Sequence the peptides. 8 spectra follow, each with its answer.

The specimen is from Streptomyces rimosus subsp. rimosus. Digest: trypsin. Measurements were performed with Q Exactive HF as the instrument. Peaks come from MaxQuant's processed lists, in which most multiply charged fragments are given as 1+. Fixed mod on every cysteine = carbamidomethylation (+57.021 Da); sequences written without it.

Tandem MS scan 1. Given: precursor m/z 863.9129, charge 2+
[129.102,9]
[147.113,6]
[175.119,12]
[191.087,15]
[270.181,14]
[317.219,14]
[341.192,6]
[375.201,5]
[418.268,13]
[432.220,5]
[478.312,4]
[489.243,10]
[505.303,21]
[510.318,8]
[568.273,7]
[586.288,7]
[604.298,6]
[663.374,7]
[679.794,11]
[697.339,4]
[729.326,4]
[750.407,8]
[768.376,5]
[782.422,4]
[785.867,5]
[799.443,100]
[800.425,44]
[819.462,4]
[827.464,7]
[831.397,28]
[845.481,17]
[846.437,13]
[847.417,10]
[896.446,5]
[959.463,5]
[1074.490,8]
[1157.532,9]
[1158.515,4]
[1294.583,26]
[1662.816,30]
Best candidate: GVIVHM[+15.9949]DQPSSAGGGGGGK
Reliability: confident
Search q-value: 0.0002
Species: Streptomyces rimosus
Order not fixed by the main ion series: G1-V2, H5-M6, P9-A12
Fragment annotation: a2 (129.102), y1 (147.113), b3 (270.181), y5 (375.201), y6 (432.220), y7 (489.243), y15++ (679.794), y16++ (729.326), b7 (768.376), y17++ (785.867), y11 (831.397), b8 (896.446), y12 (959.463), y13 (1074.490), y15-CH4SO (1294.583)

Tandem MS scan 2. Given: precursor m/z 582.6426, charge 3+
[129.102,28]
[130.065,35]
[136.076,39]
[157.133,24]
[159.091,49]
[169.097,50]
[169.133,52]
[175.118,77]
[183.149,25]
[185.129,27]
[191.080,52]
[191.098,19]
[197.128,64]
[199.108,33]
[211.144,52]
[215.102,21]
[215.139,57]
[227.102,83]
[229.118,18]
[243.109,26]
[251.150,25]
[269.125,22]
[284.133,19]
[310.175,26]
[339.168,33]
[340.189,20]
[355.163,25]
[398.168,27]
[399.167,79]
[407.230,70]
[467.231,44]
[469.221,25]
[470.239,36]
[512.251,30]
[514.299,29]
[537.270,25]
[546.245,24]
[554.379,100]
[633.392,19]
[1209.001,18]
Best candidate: ELPEFPWDVLLPYK
Reliability: probable
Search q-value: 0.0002
Species: Streptomyces rimosus
Order not fixed by the main ion series: E1-P3, F5-V9, Y13-K14
Fragment annotation: y1-H2O (129.102), Imm-Y (136.076), Imm-W (159.091), a2 (215.139), y2 (310.175), b3 (340.189), int. PWD (399.167), y3 (407.230), b4 (469.221), y5 (633.392)

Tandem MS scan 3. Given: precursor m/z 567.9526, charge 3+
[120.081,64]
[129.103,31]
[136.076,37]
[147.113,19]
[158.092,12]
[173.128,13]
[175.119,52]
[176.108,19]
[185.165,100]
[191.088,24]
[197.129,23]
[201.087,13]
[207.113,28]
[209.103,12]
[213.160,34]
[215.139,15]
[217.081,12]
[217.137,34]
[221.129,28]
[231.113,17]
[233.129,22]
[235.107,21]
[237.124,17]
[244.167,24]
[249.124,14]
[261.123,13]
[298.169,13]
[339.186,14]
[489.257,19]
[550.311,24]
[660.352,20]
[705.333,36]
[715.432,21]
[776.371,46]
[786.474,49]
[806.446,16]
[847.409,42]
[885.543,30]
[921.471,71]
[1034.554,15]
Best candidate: LVAEAEELAASEQWR
Reliability: probable
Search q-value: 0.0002
Species: Streptomyces rimosus
Order not fixed by the main ion series: L1-V2, A3-L8, S11-E12, Q13-W14
Fragment annotation: y1-NH3 (158.092), y1 (175.119), a2 (185.165), b2 (213.160), y3 (489.257), y5 (705.333), y6 (776.371), y7 (847.409)

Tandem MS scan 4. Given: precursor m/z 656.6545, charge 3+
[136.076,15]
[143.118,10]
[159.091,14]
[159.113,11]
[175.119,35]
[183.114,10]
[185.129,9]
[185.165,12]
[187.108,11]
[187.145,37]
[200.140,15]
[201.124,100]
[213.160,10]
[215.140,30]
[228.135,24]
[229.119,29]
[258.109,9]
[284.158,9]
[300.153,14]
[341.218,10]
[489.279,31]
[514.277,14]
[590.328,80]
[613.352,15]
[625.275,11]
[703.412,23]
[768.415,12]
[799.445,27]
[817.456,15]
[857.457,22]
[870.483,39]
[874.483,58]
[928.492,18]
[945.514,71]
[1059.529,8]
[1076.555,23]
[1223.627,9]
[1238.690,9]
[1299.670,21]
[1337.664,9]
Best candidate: DLTDSVNFMAGNLTSQVR
Reliability: confident
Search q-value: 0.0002
Species: Streptomyces rimosus
Order not fixed by the main ion series: D1-L2, T3-V6, S15-V17
Fragment annotation: int. SV-CO (159.113), y1 (175.119), int. SV (187.108), int. LT-CO (187.145), int. NL-CO (200.140), a2 (201.124), int. LT (215.140), int. NL (228.135), b2 (229.119), y4 (489.279), y5 (590.328), y6 (703.412), y7-H2O (799.445), y7 (817.456), y8-NH3 (857.457), y8 (874.483), y9-NH3 (928.492), y9 (945.514), y10-NH3 (1059.529), y10 (1076.555), y11 (1223.627), y12 (1337.664)

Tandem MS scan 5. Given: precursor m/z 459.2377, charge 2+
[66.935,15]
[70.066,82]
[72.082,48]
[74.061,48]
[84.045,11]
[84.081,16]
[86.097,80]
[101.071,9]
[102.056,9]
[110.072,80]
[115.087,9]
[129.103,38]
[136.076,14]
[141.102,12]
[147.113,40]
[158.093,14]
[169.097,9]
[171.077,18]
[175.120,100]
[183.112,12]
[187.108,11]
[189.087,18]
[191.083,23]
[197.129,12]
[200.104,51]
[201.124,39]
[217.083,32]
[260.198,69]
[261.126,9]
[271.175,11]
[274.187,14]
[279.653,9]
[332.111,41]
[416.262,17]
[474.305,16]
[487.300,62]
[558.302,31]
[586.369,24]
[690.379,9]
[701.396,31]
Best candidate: TDDVAGALR
Reliability: confident
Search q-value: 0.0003
Species: Streptomyces rimosus
Order not fixed by the main ion series: T1-D2, G6-L8
Fragment annotation: Imm-V (72.082), a1 (74.061), Imm-L/I (86.097), y1-NH3 (158.093), y1 (175.120), a2 (189.087), int. AGA (200.104), b2 (217.083), y2-NH3 (271.175), b3 (332.111), y4 (416.262), y5 (487.300), y6 (586.369), y7 (701.396)

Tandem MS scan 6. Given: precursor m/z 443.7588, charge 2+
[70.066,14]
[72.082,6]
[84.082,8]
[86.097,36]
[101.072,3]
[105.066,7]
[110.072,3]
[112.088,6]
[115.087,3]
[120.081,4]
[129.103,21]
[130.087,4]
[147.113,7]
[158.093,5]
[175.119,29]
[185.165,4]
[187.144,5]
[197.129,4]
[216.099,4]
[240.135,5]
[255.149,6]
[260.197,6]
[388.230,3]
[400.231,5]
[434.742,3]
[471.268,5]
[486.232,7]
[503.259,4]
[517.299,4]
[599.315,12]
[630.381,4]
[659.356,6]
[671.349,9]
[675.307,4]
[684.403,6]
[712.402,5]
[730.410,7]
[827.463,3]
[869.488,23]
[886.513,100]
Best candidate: RAEELLR
Reliability: probable
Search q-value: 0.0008
Order not fixed by the main ion series: A2-E4
Fragment annotation: Imm-L/I (86.097), Imm-R-NH3 (112.088), y1-NH3 (158.093), y1 (175.119), b4 (486.232), b5 (599.315), a6 (684.403), b6 (712.402), y6 (730.410), precursor (886.513)

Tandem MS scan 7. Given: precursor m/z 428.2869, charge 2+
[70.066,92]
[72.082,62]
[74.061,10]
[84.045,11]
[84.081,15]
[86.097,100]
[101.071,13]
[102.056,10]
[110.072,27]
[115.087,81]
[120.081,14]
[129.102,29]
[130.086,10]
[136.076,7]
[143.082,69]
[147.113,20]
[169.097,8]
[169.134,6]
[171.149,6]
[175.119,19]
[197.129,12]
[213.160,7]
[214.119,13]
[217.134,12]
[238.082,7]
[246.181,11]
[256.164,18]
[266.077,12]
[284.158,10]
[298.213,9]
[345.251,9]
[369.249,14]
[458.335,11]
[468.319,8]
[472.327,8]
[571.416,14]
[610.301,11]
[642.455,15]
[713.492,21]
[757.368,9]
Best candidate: AAAAILVVK
Reliability: confident
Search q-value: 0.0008
Species: Streptomyces rimosus
Order not fixed by the main ion series: none
Fragment annotation: Imm-V (72.082), Imm-K-NH3 (84.081), Imm-L/I (86.097), a2 (115.087), y1-H2O (129.102), y1-NH3 (130.086), b2 (143.082), y1 (147.113), int. LV (213.160), b3 (214.119), y2 (246.181), int. AAI (256.164), int. AIL (298.213), y3 (345.251), int. AAIL (369.249), y4 (458.335), y5 (571.416), y6 (642.455), y7 (713.492)

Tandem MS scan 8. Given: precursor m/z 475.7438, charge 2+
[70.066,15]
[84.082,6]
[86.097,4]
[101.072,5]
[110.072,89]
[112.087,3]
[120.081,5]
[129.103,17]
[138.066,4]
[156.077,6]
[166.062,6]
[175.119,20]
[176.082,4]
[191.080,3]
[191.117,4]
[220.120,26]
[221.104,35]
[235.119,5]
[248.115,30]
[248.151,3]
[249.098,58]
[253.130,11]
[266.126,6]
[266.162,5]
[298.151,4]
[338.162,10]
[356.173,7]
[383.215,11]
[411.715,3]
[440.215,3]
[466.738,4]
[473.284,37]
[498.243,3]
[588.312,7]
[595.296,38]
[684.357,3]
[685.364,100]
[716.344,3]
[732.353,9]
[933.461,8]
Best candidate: QHPDGGIAR
Reliability: confident
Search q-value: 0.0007
Species: Streptomyces rimosus
Order not fixed by the main ion series: G5-A8
Fragment annotation: Imm-P (70.066), Imm-L/I (86.097), a1 (101.072), Imm-H (110.072), Imm-R-NH3 (112.087), y1 (175.119), int. HP (235.119), b2-H2O (248.115), b2-NH3 (249.098), b2 (266.126), y8++ (411.715), int. PDGGI (440.215), precursor-H2O++ (466.738), y5 (473.284), y6 (588.312), y7 (685.364)